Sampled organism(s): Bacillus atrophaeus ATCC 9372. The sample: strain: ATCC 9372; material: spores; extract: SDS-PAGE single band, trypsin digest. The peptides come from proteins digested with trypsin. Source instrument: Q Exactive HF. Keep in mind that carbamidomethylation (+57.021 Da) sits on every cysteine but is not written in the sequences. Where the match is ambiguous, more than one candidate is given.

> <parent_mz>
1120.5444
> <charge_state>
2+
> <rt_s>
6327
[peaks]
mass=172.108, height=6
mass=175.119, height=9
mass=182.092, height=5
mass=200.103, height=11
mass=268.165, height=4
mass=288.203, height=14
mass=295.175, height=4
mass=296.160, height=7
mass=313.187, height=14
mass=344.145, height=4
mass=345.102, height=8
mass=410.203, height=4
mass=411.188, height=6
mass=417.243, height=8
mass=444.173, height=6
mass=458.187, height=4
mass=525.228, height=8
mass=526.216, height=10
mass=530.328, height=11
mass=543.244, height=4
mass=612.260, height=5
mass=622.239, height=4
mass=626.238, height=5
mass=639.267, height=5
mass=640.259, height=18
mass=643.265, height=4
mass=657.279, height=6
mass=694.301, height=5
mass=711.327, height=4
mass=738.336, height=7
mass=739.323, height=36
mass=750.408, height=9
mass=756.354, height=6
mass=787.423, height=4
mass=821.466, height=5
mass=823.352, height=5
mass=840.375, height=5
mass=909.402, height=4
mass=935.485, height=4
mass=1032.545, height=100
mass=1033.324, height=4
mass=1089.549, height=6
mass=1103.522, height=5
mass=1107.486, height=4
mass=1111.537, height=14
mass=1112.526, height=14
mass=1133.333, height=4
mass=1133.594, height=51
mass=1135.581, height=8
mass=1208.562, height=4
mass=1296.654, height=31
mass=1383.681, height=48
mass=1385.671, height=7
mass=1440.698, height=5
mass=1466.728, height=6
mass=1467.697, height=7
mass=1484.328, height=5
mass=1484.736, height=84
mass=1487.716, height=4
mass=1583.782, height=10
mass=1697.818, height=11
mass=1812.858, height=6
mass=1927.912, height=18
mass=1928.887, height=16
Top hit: QAIDDNVTSYTPNAGYLELR 99%
Modified residues: none
Formula: C97H150N26O35
Precursor mass error: -0.6 ppm
From protein: Aminotransferase (BATR1942_04765, A0ABM5LVV6)
Residues the ladder does not order: Q1-A2, G15-Y16
Peak assignments: y1 at 175.12, y2 at 288.20, y3 at 417.24, y4 at 530.33, y6 at 750.41, y7 at 821.47, y8 at 935.49, y9 at 1032.55, y10 at 1133.59, y11 at 1296.65, y12 at 1383.68, y13 at 1484.74, y14 at 1583.78, y15 at 1697.82, y16 at 1812.86, y17 at 1927.91, b2 at 200.10, b3 at 313.19, b5 at 543.24, b6 at 657.28, b7 at 756.35, b10 at 1107.49, b11 at 1208.56, y13-H2O at 1466.73, y13-NH3 at 1467.70, b2-H2O at 182.09, b3-H2O at 295.18, b3-NH3 at 296.16, b4-H2O at 410.20, b4-NH3 at 411.19, b5-H2O at 525.23, b5-NH3 at 526.22, b6-H2O at 639.27, b6-NH3 at 640.26, b7-H2O at 738.34, b7-NH3 at 739.32, b8-NH3 at 840.38, a2 at 172.11, precursor-H2O^2+ at 1111.54, int. IDD at 344.15, int. DDN at 345.10, int. DDNV at 444.17, int. IDDN at 458.19